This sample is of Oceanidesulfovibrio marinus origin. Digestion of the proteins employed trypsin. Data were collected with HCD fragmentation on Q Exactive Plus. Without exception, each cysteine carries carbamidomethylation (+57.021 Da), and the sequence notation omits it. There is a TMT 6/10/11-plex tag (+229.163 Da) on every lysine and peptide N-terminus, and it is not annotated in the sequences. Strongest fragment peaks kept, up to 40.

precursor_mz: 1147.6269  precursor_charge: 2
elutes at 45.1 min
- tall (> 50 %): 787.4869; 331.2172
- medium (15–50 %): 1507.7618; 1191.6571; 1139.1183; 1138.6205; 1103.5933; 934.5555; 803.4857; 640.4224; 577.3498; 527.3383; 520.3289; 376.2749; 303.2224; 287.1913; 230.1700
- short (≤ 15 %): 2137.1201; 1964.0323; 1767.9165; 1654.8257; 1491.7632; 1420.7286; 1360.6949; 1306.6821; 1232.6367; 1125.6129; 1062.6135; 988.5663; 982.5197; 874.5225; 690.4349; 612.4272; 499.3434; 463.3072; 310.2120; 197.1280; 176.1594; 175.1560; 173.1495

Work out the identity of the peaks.
y1 +K = 376.2749, y2 +S = 463.3072, y3 +G = 520.3289, y4 +G = 577.3498, y5 +L = 690.4349, y6 +P = 787.4869, y7 +F = 934.5555, y8 +Q = 1062.6135, y9 +E = 1191.6571, y10 +D = 1306.6821, y11 +N = 1420.7286, y12 +A = 1491.7632, y13 +Y = 1654.8257, y14 +L = 1767.9165, y16 +PV = 1964.0323, y16^2+ = 982.5197, b1 +T = 331.2172, b3 +PV = 527.3383, b4 +L = 640.4224, b5 +Y = 803.4857, b6 +A = 874.5225, b7 +N = 988.5663, b8 +D = 1103.5933, b9 +E = 1232.6367, b10 +Q = 1360.6949, b11 +F = 1507.7618, a1 = 303.2224, a3 = 499.3434, a4 = 612.4272, parent-18^2+ = 1138.6205, parent-17^2+ = 1139.1183, PV internal = 197.1280, PVL internal = 310.2120, whole tag = 230.1700

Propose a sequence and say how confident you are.
TPVLYANDEQFPLGGSK
Certainty: confident, 99%
Other contenders: -

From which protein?
Transketolase (E8L03_20690, A0ABX6NNI3), residues 476 to 492.

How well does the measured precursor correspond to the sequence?
Calculation gives m/z 1147.6253, hence an error of +1.4 ppm.

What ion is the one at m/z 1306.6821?
The m/z 1306.6821 peak is y10, meaning the last 10 residues (DEQFPLGGSK), charge 1+.

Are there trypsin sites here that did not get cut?
None present.